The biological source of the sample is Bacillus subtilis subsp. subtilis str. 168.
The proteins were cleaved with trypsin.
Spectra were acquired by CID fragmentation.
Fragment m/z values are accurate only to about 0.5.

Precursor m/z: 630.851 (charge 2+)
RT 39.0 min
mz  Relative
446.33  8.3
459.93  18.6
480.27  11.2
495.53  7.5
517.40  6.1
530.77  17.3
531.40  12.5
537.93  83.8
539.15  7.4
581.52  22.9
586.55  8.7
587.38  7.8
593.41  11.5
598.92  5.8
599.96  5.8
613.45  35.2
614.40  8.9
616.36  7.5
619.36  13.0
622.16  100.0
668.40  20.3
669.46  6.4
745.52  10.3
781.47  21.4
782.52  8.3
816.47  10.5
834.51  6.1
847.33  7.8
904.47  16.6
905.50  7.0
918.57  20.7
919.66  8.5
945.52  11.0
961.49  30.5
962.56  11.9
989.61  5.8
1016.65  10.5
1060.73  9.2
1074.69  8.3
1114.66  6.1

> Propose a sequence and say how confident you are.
{"VTAAHISTYGIK": "99%"}

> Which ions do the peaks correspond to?
459.93 y8++, 480.27 b5 or y4, 495.53 y9++, 530.77 y10++, 581.52 y11++ or y5, 593.41 b6, 622.16 precursor-H2O++, 668.40 y6, 669.46 y6 isotope, 781.47 y7 or b8, 918.57 y8, 919.66 y8 isotope, 989.61 y9, 1060.73 y10, 1114.66 b11

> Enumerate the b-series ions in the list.
b6 and b11.